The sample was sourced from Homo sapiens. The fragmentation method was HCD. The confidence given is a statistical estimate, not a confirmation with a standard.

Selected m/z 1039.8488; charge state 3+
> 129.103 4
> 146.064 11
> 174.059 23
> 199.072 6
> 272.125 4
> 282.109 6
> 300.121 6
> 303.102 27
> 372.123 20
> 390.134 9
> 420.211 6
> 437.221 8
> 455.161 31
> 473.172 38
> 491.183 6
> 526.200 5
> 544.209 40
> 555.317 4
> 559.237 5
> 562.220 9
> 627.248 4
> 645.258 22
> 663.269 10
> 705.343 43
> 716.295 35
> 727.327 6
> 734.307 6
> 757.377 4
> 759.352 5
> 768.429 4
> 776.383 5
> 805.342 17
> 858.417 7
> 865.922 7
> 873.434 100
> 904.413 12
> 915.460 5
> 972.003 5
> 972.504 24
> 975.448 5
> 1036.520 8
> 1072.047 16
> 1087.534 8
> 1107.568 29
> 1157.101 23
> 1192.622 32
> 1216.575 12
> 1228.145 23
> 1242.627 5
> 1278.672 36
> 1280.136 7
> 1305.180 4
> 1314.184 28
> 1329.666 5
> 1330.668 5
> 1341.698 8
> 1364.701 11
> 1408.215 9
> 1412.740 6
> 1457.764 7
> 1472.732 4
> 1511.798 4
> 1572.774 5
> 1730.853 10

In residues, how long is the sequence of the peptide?
It contains 31 residues.

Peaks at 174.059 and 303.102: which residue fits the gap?
Peak-to-peak difference 129.043; matches glutamate (E), residue mass 129.043.

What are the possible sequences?
[Acetyl]-MESTATAAVAAELVSADKIEDVPAPSTSADK
Posterior probability: 0.99

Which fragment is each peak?
129.103 = y1-H2O, 146.064 = a1, 174.059 = b1, 272.125 = int(AAE), 303.102 = b2, 372.123 = b3-H2O, 390.134 = b3, 420.211 = y4, 437.221 = y9++, 473.172 = b4-H2O, 491.183 = b4, 544.209 = b5-H2O, 559.237 = int(PSTSAD), 562.220 = b5, 645.258 = b6-H2O, 663.269 = b6, 705.343 = y7, 716.295 = b7-H2O, 734.307 = b7, 759.352 = y8-NH3, 776.383 = y8, 805.342 = b8, 865.922 = y17++, 873.434 = y9, 904.413 = b9, 915.460 = y18++, 972.003 = y19++, 972.504 = y10, 975.448 = b10, 1036.520 = y20++, 1072.047 = y21++, 1087.534 = y11, 1107.568 = y22++, 1157.101 = y23++, 1192.622 = y24++, 1216.575 = y12, 1228.145 = y25++, 1278.672 = y26++, 1305.180 = y27-H2O++, 1314.184 = y27++, 1329.666 = y13, 1330.668 = y13 iso1, 1364.701 = y28++, 1408.215 = y29++, 1457.764 = y14, 1472.732 = y30++, 1572.774 = y15, 1730.853 = y17

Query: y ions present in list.
y4, y7, y8, y9, y10, y11, y12, y13, y14, y15, y17, y18, y19, y20, y21, y22, y23, y24, y25, y26, y27, y28, y29 and y30.

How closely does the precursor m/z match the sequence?
Calculation gives m/z 1039.8430, hence an error of +5.6 ppm.